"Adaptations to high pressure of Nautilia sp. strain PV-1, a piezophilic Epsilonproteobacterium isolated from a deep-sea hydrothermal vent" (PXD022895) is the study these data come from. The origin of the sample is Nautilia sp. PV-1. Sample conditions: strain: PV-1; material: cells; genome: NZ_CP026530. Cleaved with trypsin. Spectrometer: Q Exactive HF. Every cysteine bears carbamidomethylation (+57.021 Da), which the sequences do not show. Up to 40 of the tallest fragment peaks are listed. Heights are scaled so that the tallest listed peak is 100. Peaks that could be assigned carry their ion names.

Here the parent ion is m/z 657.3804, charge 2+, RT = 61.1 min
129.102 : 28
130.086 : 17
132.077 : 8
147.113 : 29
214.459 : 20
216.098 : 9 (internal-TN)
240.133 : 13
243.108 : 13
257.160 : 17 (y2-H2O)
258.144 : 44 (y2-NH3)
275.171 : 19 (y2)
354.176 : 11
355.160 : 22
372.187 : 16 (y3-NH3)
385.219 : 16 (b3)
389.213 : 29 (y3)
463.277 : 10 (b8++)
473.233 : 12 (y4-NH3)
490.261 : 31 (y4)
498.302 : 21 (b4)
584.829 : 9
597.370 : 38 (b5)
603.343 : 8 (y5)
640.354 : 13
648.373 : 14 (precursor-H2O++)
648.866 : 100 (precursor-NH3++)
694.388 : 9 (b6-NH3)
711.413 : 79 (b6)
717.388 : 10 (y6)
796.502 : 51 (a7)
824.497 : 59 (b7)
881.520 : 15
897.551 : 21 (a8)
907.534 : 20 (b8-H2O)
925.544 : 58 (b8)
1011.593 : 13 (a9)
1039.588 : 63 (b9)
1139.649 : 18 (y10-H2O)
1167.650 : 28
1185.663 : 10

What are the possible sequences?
{"RVEIVNITNKQ": "almost certain, 99%"}

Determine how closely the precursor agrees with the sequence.
Taking 657.3804 as the calculated m/z, the error equals 0.0 ppm.

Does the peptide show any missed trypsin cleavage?
missed=2; after R1 and K10.

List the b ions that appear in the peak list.
b3, b4, b5, b6, b7, b8 and b9.

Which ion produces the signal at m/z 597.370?
At m/z 597.370: b5, corresponding to the first 5 residues (RVEIV), charge 1+.